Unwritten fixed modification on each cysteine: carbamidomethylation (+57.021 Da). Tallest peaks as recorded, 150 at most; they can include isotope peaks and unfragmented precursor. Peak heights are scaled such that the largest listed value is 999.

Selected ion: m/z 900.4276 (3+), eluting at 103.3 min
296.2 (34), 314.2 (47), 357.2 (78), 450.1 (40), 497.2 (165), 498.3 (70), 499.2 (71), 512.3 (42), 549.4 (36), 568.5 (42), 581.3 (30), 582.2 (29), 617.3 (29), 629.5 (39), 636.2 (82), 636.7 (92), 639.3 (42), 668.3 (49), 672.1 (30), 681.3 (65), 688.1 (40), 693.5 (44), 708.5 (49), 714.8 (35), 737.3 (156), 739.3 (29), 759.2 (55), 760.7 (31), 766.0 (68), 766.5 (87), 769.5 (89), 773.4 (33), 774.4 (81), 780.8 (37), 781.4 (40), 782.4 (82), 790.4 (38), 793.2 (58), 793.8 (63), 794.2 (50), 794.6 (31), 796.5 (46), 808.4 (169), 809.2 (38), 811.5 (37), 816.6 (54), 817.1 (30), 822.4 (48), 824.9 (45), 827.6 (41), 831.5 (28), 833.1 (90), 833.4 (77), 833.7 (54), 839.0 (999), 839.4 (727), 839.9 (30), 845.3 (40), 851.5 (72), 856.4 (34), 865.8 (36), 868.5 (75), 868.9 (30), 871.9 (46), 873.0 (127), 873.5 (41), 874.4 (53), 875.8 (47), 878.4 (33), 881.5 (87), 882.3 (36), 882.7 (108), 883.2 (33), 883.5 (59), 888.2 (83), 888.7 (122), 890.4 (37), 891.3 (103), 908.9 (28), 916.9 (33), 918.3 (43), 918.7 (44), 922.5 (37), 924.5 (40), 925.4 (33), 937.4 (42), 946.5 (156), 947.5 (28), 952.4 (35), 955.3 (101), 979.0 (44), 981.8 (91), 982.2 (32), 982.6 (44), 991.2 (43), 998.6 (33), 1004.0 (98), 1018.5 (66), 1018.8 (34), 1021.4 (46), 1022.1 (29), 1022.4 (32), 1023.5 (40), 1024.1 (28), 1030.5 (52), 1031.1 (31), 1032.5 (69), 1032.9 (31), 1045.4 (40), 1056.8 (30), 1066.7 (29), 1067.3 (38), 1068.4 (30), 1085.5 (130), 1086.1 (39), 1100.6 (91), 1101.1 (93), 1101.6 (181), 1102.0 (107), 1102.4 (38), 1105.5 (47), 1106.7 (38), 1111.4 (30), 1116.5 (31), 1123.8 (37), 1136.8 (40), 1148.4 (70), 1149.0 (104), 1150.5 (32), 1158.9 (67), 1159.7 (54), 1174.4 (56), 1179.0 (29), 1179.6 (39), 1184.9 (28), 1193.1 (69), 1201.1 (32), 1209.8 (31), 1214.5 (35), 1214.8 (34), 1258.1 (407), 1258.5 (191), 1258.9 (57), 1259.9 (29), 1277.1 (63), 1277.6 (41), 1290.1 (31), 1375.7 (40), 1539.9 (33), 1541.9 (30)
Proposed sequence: ALPTFYDASGLHTEQLFATSEDGTK, very strong
Mods: none
Calculated monoisotopic mass: 2698.2762 Da
Precursor mass error: -5.7 ppm
Bonds covered: 8 of 24
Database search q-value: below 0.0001
Protein: Prolyl endopeptidase (AB1Y20_008671, A0AB34ITX2)
Protein positions: 457-481
Species: Prymnesium parvum
Observed mass: 2698.261 Da
Interpreted peaks: 636.2 -> y6, 693.5 -> b6, 737.3 -> y7, 782.4 -> y14++, 808.4 -> y8 or b7, 839.0 -> y15++, 873.0 -> b16++, 946.5 -> y18++ or b17++, 981.8 -> b18++, 1004.0 -> y19++, 1023.5 -> b10, 1085.5 -> y20++, 1258.1 -> y23++

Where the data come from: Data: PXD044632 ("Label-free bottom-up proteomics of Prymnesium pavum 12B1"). Organism of origin: Prymnesium parvum. enzyme=trypsin. Fragmentation by CID; spectra measured on Orbitrap Fusion. MS2 resolution: low (0.5 m/z tolerance).